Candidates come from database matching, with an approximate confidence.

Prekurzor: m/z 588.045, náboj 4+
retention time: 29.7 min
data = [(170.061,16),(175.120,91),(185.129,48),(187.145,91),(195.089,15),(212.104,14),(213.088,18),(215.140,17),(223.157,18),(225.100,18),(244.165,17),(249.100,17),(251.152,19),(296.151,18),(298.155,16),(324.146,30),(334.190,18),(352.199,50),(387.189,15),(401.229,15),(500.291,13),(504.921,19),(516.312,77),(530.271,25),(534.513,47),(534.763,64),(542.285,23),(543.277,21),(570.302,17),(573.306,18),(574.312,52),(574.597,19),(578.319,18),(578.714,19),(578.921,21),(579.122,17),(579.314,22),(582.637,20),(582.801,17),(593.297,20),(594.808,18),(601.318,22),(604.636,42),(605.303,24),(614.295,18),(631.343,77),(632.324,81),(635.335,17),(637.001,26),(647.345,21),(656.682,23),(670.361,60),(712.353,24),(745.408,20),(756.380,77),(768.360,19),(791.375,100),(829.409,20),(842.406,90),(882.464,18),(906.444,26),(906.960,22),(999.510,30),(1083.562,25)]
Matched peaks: 175.120 y1, 187.145 a2, 215.140 b2, 223.157 int LH-CO, 251.152 int LH, 296.151 int HW-CO, 324.146 int HW, 334.190 b3-H2O, 352.199 b3, 387.189 y6-H2O++, 516.312 y4, 534.513 y18++++, 534.763 y18++++ M+1, 601.318 b11-H2O++, 604.636 y16+++, 614.295 y10++, 631.343 y5, 712.353 y18+++, 756.380 y13++, 791.375 y6, 842.406 y15++, 906.444 y16++
Proposed peptide: TLHWKGDGARPTTHC(cam)DEVLR
Confidence: secure, 99%
Modified residues: carbamidomethylation on C15; Chemical formula: C100H157N33O31S; Intensity explained: 51%; Bond coverage: 10 of 19; Source protein: TELO2-interacting protein 2 (TTI2, Q6NXR4); Organism: Homo sapiens

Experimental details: The origin of the sample is Homo sapiens. Sample conditions: material: cultured colon cancer cells; method: Q Exactive LC-MS/MS. Proteins were proteolysed with trypsin. Spectra were acquired by HCD fragmentation.